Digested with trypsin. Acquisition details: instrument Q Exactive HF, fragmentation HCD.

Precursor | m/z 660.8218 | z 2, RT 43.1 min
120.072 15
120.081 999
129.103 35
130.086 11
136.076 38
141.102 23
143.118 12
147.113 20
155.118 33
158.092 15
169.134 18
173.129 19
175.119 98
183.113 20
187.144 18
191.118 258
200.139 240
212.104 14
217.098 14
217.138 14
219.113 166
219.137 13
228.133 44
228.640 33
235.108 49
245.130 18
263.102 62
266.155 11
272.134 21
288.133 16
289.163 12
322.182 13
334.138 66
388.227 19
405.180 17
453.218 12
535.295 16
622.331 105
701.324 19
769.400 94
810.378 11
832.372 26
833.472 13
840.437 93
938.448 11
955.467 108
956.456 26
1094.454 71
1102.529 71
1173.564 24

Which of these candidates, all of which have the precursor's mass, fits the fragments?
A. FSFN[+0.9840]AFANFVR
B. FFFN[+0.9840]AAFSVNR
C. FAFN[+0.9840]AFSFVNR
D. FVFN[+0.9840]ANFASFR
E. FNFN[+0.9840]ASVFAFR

C, sequence FAFN[+0.9840]AFSFVNR. For the b and y ions, the match counts are 4 for A, 5 for B, 11 for C, 3 for D and 3 for E.

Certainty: confident
Peak identities: imm. F 120.081, y1-NH3 158.092, y1 175.119, a2 191.118, internal-FS-H2O 217.098, b2 219.113, internal-FS 235.108, internal-FN[+0.9840] 263.102, y2-NH3 272.134, y2 289.163, internal-AFN[+0.9840] 334.138, y3 388.227, y4 535.295, y5 622.331, y6 769.400, y7 840.437, y8-NH3 938.448, y8 955.467, y9 1102.529, y10 1173.564